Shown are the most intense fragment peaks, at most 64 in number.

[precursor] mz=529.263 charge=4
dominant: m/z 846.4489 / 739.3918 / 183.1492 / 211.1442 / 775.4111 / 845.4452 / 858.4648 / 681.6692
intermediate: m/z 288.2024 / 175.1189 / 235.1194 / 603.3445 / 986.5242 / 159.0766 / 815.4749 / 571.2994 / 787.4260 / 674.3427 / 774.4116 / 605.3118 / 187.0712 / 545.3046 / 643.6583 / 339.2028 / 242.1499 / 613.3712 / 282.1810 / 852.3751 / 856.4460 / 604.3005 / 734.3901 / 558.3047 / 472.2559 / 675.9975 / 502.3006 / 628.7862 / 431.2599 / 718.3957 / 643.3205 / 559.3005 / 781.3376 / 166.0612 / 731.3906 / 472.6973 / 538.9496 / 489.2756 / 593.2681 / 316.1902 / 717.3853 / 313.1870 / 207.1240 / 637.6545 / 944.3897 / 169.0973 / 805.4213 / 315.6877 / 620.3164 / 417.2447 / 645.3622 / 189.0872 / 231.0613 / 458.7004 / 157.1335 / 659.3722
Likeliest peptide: ADDTPHPSGHIQALEQEIR (almost certain)
Modified residues: none
Elemental formula: C89H140N28O32
Monoisotopic mass: 2113.0188 Da
Cleavages seen: 13 of 18
Order not fixed by the main ion series: D3-T4, P7-I11
Peak labels:
175.1189  y(1)
288.2024  y(2)
417.2447  y(3)
545.3046  y(4)
674.3427  y(5)
787.4260  y(6)
858.4648  y(7)
986.5242  y(8)
739.3918  y(13)++
538.9496  y(14)+++
856.4460  y(15)++
571.2994  y(15)+++
643.3205  y(17)+++
681.6692  y(18)+++
187.0712  b(2)
628.7862  b(12)++
159.0766  a(2)
313.1870  int. IQA
620.3164  int. PSGHIQ
643.6583  y(17)+++ iso1

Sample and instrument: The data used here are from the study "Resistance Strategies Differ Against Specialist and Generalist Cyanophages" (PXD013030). Sample details: organism: Synechococcus; treatment: cyanophage infection. Proteolytic enzyme: trypsin. Run on Q Exactive, fragmented with HCD.